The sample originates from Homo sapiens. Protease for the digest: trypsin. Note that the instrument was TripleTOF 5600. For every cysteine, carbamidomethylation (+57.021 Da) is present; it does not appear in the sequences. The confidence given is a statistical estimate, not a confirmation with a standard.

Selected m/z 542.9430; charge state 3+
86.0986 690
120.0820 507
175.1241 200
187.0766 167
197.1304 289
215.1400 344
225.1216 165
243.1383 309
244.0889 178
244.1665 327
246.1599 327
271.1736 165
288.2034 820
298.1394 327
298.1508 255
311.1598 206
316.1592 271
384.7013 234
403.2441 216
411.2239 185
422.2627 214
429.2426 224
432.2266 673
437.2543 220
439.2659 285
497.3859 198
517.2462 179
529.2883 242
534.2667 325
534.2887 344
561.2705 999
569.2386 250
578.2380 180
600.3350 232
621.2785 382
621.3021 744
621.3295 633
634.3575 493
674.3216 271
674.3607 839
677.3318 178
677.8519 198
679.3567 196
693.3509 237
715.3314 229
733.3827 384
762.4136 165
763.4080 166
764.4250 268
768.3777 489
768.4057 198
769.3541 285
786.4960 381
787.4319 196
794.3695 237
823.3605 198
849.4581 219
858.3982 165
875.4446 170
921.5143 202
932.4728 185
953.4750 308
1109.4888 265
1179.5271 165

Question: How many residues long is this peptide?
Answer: Residue count: 15.

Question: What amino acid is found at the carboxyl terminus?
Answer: Arginine (R)

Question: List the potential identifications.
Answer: FYGNSLSAILEGEAR
Probability correct: 99%

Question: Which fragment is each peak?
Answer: 86.0986: imm(L/I); 120.0820: imm(F); 246.1599: y2; 432.2266: y4; 561.2705: y5; 569.2386: b5; 621.3295: y12-H2O²⁺; 674.3607: y6; 769.3541: b7; 787.4319: y7; 823.3605: b8-NH3; 953.4750: b9

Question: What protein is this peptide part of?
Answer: Oxysterol-binding protein-related protein 8 (OSBPL8, Q9BZF1), residues 542 to 556.

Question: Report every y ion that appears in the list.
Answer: y2, y4, y5, y6 and y7.

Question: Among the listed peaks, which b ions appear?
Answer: b5, b7 and b9.